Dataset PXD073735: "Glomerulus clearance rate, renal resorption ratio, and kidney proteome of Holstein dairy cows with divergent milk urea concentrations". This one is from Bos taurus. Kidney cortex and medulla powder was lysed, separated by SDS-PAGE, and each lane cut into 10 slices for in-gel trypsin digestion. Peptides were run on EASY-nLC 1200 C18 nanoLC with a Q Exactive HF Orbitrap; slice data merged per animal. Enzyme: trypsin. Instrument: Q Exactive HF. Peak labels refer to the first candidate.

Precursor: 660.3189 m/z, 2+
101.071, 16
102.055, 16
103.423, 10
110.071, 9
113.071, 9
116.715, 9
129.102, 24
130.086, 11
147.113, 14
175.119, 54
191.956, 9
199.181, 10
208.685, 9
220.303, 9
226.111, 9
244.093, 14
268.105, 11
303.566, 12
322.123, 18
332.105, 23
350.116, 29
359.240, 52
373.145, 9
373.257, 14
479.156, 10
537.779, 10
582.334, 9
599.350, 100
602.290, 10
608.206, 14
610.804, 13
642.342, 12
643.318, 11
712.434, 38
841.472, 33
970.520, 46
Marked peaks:
175.119: y_1+ +R
373.257: y_3+ +VV
599.350: y_5+ +PE
712.434: y_6+ +L
841.472: y_7+ +E
970.520: y_8+ +E
350.116: b_2+ +M[Oxidation]W[Oxidation]
479.156: b_3+ +E
608.206: b_4+ +E
332.105: b_2-H2O+
322.123: a_2+
102.055: Imm-E
Sequences that fit:
- M[Oxidation]W[Oxidation]EELPEVVR, probability 90%
Elemental formula: C58H90N14O19S; Theoretical neutral mass: 1318.6227 Da; Error: +0.4 ppm; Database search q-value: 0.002; Protein match: D-beta-hydroxybutyrate dehydrogenase, mitochondrial (BDH1, Q02337); Observed mass: 1318.623 Da; Order taken from the database: M1-W2, P6-E7